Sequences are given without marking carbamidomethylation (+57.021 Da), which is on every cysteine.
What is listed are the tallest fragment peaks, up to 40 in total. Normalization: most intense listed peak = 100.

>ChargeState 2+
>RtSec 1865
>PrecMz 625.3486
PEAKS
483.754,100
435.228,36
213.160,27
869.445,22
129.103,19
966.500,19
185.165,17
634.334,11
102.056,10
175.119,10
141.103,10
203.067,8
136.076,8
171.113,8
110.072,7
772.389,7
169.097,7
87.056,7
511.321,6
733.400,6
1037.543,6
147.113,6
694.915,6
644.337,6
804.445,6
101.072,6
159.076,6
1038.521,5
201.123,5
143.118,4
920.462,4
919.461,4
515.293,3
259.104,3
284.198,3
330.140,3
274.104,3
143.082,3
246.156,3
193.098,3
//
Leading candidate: VLAPPQETPAAR
Confidence: secure
Modified residues: none
Molecular formula: C55H92N16O17
Bond coverage: 8 of 11
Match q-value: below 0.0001
From protein: EamA domain-containing protein (Pden_4573, A1BAU2)
Residues: 4-15
Organism: Paracoccus denitrificans
Order taken from the database: V1-L2, T8-A10
Peak labels:
- y1, 175.119
- y2, 246.156
- y5, 515.293
- y6, 644.337
- y7, 772.389
- y8, 869.445
- y8^2, 435.228
- y9, 966.500
- y9^2, 483.754
- y10, 1037.543
- b2, 213.160
- b3, 284.198
- a2, 185.165
- internal AP-CO, 141.103
- internal AA, 143.082
- internal AP, 169.097
- immonium Q, 101.072
- immonium E, 102.056

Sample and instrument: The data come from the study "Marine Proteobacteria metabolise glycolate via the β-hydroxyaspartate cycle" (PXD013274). The origin of the sample is Paracoccus denitrificans PD1222. Experimental condition: strain: PD1222; material: cells; time: mid-exponential phase; extract: SDS lysate, tryptic peptides (SP3). Digestion of the proteins employed trypsin. For these measurements the instrument was Q Exactive.